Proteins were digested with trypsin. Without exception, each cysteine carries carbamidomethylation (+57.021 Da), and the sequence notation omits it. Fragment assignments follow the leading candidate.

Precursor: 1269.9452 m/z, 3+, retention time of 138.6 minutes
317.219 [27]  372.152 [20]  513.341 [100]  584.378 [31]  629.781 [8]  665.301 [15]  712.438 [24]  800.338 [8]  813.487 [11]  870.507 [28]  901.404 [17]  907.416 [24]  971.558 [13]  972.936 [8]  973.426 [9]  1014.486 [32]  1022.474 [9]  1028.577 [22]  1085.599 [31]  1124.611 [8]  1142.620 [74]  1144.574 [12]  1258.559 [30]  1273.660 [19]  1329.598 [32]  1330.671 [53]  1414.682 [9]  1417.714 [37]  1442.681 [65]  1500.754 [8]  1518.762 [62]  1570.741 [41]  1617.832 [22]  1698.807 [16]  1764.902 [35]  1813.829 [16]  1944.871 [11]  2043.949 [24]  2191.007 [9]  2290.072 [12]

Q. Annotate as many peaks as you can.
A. 317.219 -> y(3)+ +VAK; 513.341 -> y(5)+ +PV; 584.378 -> y(6)+ +A; 712.438 -> y(8)+ +GA; 813.487 -> y(9)+ +T; 870.507 -> y(10)+ +G; 971.558 -> y(11)+ +T; 1028.577 -> y(12)+ +G; 1085.599 -> y(13)+ +G; 1142.620 -> y(14)+ +G; 1273.660 -> y(15)+ +M; 1330.671 -> y(16)+ +G; 1417.714 -> y(17)+ +S; 1518.762 -> y(18)+ +T; 1617.832 -> y(19)+ +V; 1764.902 -> y(20)+ +F; 901.404 -> b(8)+; 1014.486 -> b(9)+ +I; 1258.559 -> b(11)+ +ED; 629.781 -> b(11)++; 1329.598 -> b(12)+ +A; 665.301 -> b(12)++; 1442.681 -> b(13)+ +I; 1570.741 -> b(14)+ +Q; 1698.807 -> b(16)+ +GA; 1813.829 -> b(17)+ +D; 907.416 -> b(17)++; 1944.871 -> b(18)+ +M; 972.936 -> b(18)++; 2043.949 -> b(19)+ +V; 1022.474 -> b(19)++; 2191.007 -> b(20)+ +F; 2290.072 -> b(21)+ +V; 1124.611 -> y(14)-H2O+; 1500.754 -> y(18)-H2O+; 1414.682 -> a(13)+; 372.152 -> internal QGAD

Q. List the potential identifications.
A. AAEESREQIEDAIQGADMVFVTSGMGGGTGTGAAPVVAK
Match probability: 99%

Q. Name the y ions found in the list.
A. y3, y5, y6, y8, y9, y10, y11, y12, y13, y14, y15, y16, y17, y18, y19 and y20.

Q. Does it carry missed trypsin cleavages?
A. Cleavage was missed after R6, for a total of 1.

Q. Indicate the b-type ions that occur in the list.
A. b8, b9, b11, b12, b13, b14, b16, b17, b18, b19, b20 and b21.

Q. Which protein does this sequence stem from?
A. Cell division protein FtsZ (ftsZ, P0A031), residues 81 to 119 (other genes whose proteins hold it: 1).